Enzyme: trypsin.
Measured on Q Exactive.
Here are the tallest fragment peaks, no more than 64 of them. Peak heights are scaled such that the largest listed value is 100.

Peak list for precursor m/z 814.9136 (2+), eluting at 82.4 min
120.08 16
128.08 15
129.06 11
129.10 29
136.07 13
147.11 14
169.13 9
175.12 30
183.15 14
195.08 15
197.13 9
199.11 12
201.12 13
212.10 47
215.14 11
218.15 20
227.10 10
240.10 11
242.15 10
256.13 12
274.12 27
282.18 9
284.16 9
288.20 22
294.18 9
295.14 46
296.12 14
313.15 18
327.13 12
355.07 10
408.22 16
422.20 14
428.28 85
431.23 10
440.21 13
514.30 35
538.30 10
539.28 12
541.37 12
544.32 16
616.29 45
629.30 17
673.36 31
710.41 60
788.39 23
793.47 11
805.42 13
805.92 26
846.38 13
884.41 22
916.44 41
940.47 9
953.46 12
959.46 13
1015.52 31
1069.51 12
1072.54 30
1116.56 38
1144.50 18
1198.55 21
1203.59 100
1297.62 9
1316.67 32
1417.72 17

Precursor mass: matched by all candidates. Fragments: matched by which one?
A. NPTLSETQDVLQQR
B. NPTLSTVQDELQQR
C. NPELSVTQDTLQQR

The peptide is NPTLSTVQDELQQR (B). Compare the matched b and y ions: 9 for A, 13 for B and 5 for C.

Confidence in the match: near certain, 99%
Fragment matches:
175.12 y1
431.23 y3
544.32 y4
673.36 y5
788.39 y6
916.44 y7
1015.52 y8
1116.56 y9
1203.59 y10
1316.67 y11
1417.72 y12
212.10 b2
313.15 b3
195.08 b2-NH3
295.14 b3-H2O
296.12 b3-NH3
408.22 b4-H2O
197.13 TL-H2O internal
199.11 PT internal
201.12 LS internal
215.14 TL internal
242.15 LQ internal